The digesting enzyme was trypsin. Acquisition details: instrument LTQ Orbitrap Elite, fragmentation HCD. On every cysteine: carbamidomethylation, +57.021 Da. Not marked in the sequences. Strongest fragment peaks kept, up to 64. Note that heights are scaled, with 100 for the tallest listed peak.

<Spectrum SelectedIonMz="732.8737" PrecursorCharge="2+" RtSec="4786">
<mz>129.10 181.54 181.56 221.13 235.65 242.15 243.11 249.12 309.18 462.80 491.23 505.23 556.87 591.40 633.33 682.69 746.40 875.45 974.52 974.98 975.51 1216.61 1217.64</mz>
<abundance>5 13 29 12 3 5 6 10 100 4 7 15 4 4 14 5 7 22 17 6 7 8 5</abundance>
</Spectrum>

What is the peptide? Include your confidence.
TFNQVEIKPEM(ox)I (highly likely, 90%) or TFNQVEIKP(ox)EMI (less likely, 10%)
The fragments leave the site open.

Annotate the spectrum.
y7	875.45
y8	974.52
y4	505.23
y5	633.33
a2	221.13
b2	249.12
y10	1216.61
y6	746.40
b4	491.23

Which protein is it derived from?
Small ribosomal subunit protein uS19 (Rps15, P62843), residues 101 to 112.

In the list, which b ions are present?
b2 and b4.